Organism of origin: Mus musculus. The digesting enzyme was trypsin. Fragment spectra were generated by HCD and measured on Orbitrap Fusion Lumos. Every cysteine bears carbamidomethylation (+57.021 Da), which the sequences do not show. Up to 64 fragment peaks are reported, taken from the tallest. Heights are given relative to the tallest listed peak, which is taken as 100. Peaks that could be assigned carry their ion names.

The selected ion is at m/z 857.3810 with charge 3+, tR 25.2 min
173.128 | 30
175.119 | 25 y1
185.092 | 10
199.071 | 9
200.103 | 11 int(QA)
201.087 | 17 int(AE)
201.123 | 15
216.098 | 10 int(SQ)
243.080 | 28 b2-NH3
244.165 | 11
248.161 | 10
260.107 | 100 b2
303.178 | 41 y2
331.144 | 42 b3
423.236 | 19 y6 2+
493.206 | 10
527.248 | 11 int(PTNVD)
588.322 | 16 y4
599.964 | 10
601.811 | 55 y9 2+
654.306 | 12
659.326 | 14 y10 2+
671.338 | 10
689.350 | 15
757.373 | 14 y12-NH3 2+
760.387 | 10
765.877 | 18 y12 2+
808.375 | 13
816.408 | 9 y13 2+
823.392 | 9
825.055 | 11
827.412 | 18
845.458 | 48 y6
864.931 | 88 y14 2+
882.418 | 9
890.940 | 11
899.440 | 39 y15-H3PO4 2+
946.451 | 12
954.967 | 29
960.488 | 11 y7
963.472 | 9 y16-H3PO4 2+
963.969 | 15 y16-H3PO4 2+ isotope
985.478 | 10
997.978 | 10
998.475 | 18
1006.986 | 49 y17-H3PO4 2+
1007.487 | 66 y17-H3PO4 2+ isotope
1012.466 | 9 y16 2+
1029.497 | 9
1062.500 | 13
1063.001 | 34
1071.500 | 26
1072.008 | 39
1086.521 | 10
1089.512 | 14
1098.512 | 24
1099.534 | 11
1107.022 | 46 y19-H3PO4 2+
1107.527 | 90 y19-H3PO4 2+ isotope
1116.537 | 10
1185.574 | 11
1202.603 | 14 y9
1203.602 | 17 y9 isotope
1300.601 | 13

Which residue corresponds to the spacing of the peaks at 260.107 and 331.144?
Gap of 71.037 observed, consistent with residue mass 71.037 for alanine (A).

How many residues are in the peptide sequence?
21 residues long.

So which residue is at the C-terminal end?
The residue is arginine (R).

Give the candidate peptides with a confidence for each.
MQAESQS(+79.97)PTNVDLEDKEREQR - 99%

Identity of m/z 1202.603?
That peak, m/z 1202.603, is y9: the last 9 residues (LEDKEREQR), charge 1+.

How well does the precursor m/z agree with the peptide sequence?
The computed m/z is 857.3778; the error is therefore +3.7 ppm.

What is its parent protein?
182 kDa tankyrase-1-binding protein (Tnks1bp1, P58871), residues 1057 to 1077.

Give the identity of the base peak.
The peak at m/z 260.107 is assigned to b2, which represents the first 2 residues (MQ), charge 1+.